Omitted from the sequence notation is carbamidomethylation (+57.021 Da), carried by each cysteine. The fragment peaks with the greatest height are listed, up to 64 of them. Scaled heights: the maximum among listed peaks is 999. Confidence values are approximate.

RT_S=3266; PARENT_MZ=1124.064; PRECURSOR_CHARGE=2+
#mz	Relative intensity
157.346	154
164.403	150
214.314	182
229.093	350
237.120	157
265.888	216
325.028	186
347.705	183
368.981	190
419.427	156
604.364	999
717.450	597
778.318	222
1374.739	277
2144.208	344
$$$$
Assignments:
604.364	y6
717.450	y7 +I
229.093	b2 +NN
Call: NNTTTNNNTNNDVIISGSILK
How sure: 0.60
Other candidates: none in contention

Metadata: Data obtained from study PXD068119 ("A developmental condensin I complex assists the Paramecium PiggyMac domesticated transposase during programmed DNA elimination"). Sample: Paramecium tetraurelia. The digesting enzyme was trypsin. Instrument used: timsTOF Pro 2.